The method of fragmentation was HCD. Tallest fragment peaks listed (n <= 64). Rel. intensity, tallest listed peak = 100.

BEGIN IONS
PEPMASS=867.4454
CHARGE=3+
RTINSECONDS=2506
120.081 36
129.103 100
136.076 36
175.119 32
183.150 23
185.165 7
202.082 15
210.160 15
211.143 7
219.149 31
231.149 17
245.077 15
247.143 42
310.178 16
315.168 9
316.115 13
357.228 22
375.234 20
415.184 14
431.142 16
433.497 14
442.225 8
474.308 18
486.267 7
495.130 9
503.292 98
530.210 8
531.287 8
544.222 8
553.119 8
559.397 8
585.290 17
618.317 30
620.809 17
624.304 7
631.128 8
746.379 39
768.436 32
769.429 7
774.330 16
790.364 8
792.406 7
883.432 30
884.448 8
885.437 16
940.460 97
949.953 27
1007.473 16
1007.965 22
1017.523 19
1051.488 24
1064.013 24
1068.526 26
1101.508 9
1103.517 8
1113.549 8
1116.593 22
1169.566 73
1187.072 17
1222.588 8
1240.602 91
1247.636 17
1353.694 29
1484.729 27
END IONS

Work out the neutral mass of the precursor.
By the relation M = (m/z − 1.00728) × 3, M is 2599.314 Da.

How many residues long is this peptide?
It has 23 residues.

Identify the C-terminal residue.
R = arginine.

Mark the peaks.
175.12 is y1, 503.29 is y4, 618.32 is y5, 746.38 is y6, 883.43 is y7, 442.23 is y7(2+), 940.46 is y8, 1068.53 is y9, 1169.57 is y10, 585.29 is y10(2+), 1240.60 is y11, 620.81 is y11(2+), 1353.69 is y12, 1484.73 is y13, 792.41 is y14(2+), 885.44 is y16(2+), 949.95 is y17(2+), 1007.47 is y18(2+), 1064.01 is y19(2+), 1187.07 is y21(2+), 375.23 is b3, 474.31 is b4, 1017.52 is b9, 1116.59 is b10, 1247.64 is b11, 1113.55 is b20(2+), 486.27 is y4-NH3, 1051.49 is y9-NH3, 1222.59 is y11-H2O, 210.16 is b2-H2O, 211.14 is b2-NH3, 357.23 is b3-H2O, 219.15 is internal VF-CO, 245.08 is internal DE, 247.14 is internal VF, 316.12 is internal DEA, 415.18 is internal EADV, 431.14 is internal DEAD, 120.08 is imm(F)

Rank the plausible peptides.
KVFVLDEADVMIATQGHQDQSIR, 0.99

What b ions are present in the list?
b3, b4, b9, b10, b11 and b20.